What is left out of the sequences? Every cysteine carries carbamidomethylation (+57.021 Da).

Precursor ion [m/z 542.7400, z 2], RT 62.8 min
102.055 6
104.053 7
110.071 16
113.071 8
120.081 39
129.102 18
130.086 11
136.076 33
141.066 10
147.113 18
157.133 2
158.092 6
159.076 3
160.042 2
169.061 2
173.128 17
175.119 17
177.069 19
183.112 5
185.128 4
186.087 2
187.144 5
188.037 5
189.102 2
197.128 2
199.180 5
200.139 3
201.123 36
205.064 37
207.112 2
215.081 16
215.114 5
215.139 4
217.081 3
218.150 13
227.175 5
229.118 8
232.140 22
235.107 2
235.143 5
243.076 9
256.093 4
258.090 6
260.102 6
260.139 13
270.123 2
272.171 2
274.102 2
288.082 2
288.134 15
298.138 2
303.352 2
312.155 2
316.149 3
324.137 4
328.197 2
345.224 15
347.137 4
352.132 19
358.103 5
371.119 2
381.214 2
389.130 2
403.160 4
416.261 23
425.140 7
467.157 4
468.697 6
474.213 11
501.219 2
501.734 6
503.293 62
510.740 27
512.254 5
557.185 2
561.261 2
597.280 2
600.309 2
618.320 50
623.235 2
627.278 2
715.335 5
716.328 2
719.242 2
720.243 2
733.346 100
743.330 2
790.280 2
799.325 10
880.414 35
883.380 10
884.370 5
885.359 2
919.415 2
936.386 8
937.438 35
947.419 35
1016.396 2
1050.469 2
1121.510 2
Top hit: M(+15.99)GFDDSALGR, firm, 99%
Modified residues: oxidation on M1 | Molecular formula: C44H69N13O17S | Monoisotopic mass: 1083.4655 Da | Bonds covered: 9 of 9 | Observed mass: 1083.465 Da
Interpreted peaks:
733.346,y7
503.293,y5
618.320,y6
120.081,imm F
205.064,b2
880.414,y8
937.438,y9
510.740,prec-CH4SO²⁺
416.261,y4
232.140,y2
177.069,a2
352.132,b3
175.119,y1
288.134,b3-CH4SO
345.224,y3
141.066,b2-CH4SO
104.053,imm M
158.092,y1-NH3
715.335,y7-H2O
215.114,y2-NH3
403.160,b4-CH4SO
324.137,a3
185.128,int(AL)
256.093,int(DSA-H2O)
467.157,b4
159.076,int(SA)
157.133,int(AL-CO)
274.102,int(DSA)
328.197,y3-NH3
389.130,int(DDSA)
600.309,y6-H2O

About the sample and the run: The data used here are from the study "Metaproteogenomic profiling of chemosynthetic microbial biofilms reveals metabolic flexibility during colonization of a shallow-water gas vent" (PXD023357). The sample: organism: microbial mat metagenome (Epsilon- and Gammaproteobacteria); material: filamentous microbial biofilm; setting: shallow-water marine gas vent, about 3 m depth; extract: total protein, Laemmli buffer and urea, in-gel trypsin digest; method: label-free nanoLC-MS/MS, C18, Q Exactive HF, data-dependent acquisition. Peptides were generated by digestion with trypsin.